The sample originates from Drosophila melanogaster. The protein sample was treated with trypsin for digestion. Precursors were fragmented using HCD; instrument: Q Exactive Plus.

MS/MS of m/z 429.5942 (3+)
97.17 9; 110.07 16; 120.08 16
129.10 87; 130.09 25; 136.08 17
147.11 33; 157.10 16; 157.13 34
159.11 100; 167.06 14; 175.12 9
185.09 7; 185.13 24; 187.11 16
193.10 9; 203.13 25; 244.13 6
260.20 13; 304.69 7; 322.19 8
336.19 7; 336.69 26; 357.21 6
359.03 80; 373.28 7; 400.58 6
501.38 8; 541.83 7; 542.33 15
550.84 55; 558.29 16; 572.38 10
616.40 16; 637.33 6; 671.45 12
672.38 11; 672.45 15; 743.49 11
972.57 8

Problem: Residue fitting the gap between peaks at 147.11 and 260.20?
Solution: The residue mass of leucine or isoleucine (L/I) is 113.08, which matches the gap of 113.09.

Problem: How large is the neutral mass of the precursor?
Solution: 1285.761 Da, i.e. (m/z − 1.00728) × 3.

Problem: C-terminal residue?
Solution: Lysine (K).

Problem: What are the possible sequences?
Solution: SVKNELDKILK [high]

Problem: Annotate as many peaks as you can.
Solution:
159.11  a2
129.10  y1-H2O
550.84  y9++
147.11  y1
130.09  y1-NH3
558.29  b5
616.40  y5
187.11  b2
542.33  y9-NH3++
260.20  y2
972.57  y8
501.38  y4
541.83  y9-H2O++
336.19  b6++
373.28  y3
400.58  y10+++
357.21  LDK internal
244.13  DK internal